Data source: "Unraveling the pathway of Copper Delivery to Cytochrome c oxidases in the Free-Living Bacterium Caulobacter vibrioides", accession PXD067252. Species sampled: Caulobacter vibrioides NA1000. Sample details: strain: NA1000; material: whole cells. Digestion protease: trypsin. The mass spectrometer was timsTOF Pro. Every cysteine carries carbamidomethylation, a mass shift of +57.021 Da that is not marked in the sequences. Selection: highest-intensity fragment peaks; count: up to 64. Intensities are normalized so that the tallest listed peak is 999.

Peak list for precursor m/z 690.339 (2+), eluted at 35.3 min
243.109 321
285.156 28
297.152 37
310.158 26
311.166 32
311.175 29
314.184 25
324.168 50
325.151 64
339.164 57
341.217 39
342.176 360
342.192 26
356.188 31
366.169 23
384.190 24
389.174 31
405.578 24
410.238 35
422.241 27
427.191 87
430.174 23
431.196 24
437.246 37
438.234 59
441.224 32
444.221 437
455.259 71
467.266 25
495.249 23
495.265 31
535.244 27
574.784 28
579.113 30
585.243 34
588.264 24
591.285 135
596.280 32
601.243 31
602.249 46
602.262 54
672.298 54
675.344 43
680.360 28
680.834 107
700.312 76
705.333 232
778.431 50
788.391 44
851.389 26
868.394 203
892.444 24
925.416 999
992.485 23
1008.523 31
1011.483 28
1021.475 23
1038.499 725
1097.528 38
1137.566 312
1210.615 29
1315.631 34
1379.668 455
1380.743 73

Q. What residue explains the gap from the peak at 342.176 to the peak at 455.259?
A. The gap amounts to 113.083; the matching residue is leucine or isoleucine (L/I) at residue mass 113.084.

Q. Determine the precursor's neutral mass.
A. 1378.663 Da, found by subtracting 1.00728 from the m/z and multiplying the difference by 2.

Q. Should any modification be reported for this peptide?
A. Modifications to report: none.

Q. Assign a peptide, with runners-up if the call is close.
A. NGAVLGYNFPGDR 99%

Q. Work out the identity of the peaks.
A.
444.221 → y4
591.285 → y5
705.333 → y6
868.394 → y7
925.416 → y8
1038.499 → y9
1137.566 → y10
243.109 → b3
342.176 → b4
455.259 → b5
675.344 → b7
427.191 → y4-NH3
1021.475 → y9-NH3
324.168 → b4-H2O
325.151 → b4-NH3
437.246 → b5-H2O
438.234 → b5-NH3
314.184 → a4
1379.668 → prec
341.217 → GAVL internal

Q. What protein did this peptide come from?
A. Outer membrane protein assembly factor BamD (bamD, Q9A6U9), residues 233 to 245.

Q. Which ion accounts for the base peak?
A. m/z 925.416, ion y8, the last 8 residues (GYNFPGDR), charge 1+.

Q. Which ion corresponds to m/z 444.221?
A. m/z 444.221: y4, the last 4 residues (PGDR), charge 1+.

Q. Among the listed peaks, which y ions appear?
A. y4, y5, y6, y7, y8, y9 and y10.